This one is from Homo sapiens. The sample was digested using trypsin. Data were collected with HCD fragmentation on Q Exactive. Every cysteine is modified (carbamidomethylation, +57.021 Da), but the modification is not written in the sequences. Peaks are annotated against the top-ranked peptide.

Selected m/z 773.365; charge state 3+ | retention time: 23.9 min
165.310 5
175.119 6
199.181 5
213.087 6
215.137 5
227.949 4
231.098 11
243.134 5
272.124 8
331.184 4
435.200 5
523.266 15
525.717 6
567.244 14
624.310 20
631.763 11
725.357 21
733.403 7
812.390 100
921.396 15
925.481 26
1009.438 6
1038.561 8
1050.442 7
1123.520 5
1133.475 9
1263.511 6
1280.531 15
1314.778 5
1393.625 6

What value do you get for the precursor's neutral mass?
2317.073 Da, obtained as 3 × (m/z − 1.00728).

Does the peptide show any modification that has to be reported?
No, none to report.

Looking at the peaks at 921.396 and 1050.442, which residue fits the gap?
Here the gap is 129.046, a match for glutamate (E) with its residue mass of 129.043.

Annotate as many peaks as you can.
  175.119 y1 +R
  523.266 y4 +ANY
  624.310 y5 +T
  725.357 y6 +T
  812.390 y7 +S
  925.481 y8 +I
  1038.561 y9 +L
  272.124 b3 +DGV
  921.396 b8
  1050.442 b9 +E
  525.717 b9^2
  1280.531 b11 +TE
  1393.625 b12 +L
  435.200 y3-17
  1133.475 b10-18
  567.244 b10-18^2
  1263.511 b11-17
  631.763 b11-18^2
  213.087 internal ET-18
  215.137 internal EL-28
  231.098 internal ET
  243.134 internal EL

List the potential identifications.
{"DGVNKDYEETELISTTANYR": "99%"}

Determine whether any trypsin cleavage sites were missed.
1 altogether: after K5.

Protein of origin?
Protein Red (IK, Q13123), residues 108 to 127.